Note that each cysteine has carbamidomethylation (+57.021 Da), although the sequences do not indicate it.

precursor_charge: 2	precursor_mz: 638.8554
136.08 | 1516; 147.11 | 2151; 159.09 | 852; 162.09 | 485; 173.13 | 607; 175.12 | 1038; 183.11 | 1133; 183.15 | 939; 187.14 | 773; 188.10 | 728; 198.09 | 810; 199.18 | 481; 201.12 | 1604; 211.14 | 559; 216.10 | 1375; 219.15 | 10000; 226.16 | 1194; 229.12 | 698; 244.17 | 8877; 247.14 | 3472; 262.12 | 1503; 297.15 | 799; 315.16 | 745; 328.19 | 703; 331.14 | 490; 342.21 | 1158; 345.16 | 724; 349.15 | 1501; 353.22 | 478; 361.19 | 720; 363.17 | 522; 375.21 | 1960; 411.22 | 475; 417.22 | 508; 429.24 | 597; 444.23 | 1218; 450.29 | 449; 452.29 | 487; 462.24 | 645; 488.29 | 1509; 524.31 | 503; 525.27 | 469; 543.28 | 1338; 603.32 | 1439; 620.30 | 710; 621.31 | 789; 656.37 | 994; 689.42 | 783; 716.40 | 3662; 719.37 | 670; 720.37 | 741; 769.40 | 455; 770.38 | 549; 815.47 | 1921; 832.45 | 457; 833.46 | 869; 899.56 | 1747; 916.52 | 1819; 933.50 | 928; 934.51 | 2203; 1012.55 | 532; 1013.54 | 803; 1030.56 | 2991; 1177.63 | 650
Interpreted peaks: y1 at 147.11, y2 at 244.17, y3 at 375.21, y4 at 488.29, y5 at 603.32, y6 at 716.40, y7 at 815.47, y8 at 916.52, y9 at 1030.56, y10 at 1177.63, b2 at 247.14, b3 at 361.19, b4 at 462.24, y2-18 at 226.16, y9-18 at 1012.55, y9-17 at 1013.54, b4-18 at 444.23, a2 at 219.15, internal TV-28 at 173.13, internal TV-18 at 183.11, internal NT-28 at 188.10, internal NT-18 at 198.09, internal TV at 201.12, internal NT at 216.10, internal LD at 229.12, internal FN at 262.12, internal NTV-18 at 297.15, internal NTV at 315.16, internal VLD at 328.19, internal LDL at 342.21, internal FNT-18 at 345.16, internal FNT at 363.17
Match: VFNTVLDLMPK, very strong
Theoretical neutral mass: 1275.6897 Da; Mass error: +5.1 ppm; Backbone bonds with an ion: 10 of 10; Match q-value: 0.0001; From protein: Tyrosine hydroxylase (TH, B7XAK2); Residues: 294-304; Observed mass: 1275.696 Da

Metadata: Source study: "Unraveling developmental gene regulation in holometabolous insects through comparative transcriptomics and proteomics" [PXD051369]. The sample was obtained from Bombyx mori. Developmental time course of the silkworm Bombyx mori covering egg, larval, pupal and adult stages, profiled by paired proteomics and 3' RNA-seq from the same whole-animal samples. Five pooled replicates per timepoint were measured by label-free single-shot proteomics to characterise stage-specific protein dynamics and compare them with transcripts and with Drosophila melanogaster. Digest: trypsin. Spectra were acquired by HCD fragmentation; the instrument was Orbitrap Exploris 480.